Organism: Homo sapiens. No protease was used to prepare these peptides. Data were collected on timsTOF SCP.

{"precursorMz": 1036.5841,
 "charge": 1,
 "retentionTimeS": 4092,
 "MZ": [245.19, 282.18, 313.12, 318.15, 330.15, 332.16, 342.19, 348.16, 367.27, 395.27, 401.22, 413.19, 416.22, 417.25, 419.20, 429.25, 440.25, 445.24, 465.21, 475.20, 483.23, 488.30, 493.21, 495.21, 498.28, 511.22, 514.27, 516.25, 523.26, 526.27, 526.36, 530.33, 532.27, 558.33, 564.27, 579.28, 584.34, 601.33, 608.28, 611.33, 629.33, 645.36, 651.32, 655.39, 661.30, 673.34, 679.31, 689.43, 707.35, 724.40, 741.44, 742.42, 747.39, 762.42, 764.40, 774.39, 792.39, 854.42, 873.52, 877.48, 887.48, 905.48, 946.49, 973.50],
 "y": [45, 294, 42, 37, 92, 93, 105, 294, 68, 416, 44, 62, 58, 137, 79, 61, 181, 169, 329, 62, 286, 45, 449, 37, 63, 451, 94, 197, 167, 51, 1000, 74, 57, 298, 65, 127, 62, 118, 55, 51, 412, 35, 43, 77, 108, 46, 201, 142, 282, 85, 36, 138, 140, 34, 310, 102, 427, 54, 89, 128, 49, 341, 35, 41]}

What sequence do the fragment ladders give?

With m/z 1036.5841 and charge 1+, the precursor has a neutral mass of 1035.577 Da.

y series, C-terminal residue first, counted from water plus a proton (19.018):
y2 245.19: +226.17 = tentatively L/I + L/I
y? 526.36: +281.17 = a stretch that the mass alone does not identify
y? 689.43: +163.07 = Y
y? 873.52: +184.09 = maybe P + S; order not shown
MH+ minus the last y ion: 163.06 = Y

For the b series, read from the N-terminus and start from a proton (1.007):
b? 348.16: +347.15 = a stretch that the mass alone does not identify
b? 511.22: +163.06 = Y
b? 608.28: +97.06 = P
b? 679.31: +71.03 = A
b? 792.39: +113.08 = L/I
b? 905.48: +113.09 = L/I
Mass difference, last b ion to MH+ minus H2O: 113.09 = L/I

What the steps support is Y[184.09 Da]YPALLL; they leave the rest open. L = Leu or Ile.

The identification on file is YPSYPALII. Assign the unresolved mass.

PS accounts for the 184.09 gap (calc. 184.085).
The whole peptide comes to 1035.564 Da, against 1035.577 measured.

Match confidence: high
Matched peaks: {"y2": 245.19, "int. PAL": 282.18, "int. YPA": 332.16, "b3": 348.16, "int. PALI": 395.27, "int. SYPA": 419.20, "int. YPAL": 445.24, "a4": 483.23, "b4-H2O": 493.21, "b4": 511.22, "int. PSYPA": 516.25, "y5": 526.36, "b5": 608.28, "int. PSYPAL": 629.33, "a6": 651.32, "b6-H2O": 661.30, "b6": 679.31, "y6": 689.43, "a7": 764.40, "b7-H2O": 774.39, "b7": 792.39, "y8": 873.52, "a8": 877.48, "b8-H2O": 887.48, "b8": 905.48}